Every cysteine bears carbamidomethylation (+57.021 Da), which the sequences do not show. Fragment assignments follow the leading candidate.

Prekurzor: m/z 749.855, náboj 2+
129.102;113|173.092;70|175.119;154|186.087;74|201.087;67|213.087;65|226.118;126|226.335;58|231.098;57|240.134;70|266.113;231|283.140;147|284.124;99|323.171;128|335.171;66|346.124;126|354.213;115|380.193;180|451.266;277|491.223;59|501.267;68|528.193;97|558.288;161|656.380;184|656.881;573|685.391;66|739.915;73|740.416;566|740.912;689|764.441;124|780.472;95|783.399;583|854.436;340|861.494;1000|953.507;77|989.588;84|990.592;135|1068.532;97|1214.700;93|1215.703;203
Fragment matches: 501.267 y5 | 558.288 y6 | 783.399 y8 | 854.436 y9 | 953.507 y10 | 1068.532 y11 | 201.087 b2 | 129.102 y1-H2O | 284.124 b3-H2O | 528.193 b5-H2O | 173.092 a2 | 226.118 int(GPA) | 283.140 int(PQG) | 346.124 int(TED) | 380.193 int(PQGP)
Candidate sequences:
  EATEDVAPQGPAGEK, probability 99%
PTMs: none | Molecular formula: C62H99N17O26 | Calculated monoisotopic mass: 1497.6947 Da | Matched intensity: 31% | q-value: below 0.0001 | Taxon: Rattus norvegicus | Residues whose order the peaks leave open: E1-A2, T3-E4, P8-Q9, P11-K15

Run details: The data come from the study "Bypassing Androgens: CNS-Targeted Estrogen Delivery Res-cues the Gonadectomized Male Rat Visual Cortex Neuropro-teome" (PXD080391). Taxon: Rattus norvegicus. Sample details: strain: Brown Norway; material: visual cortex; treatment: orchiectomy. For digestion, trypsin was used. The spectra were recorded on Orbitrap Exploris 480.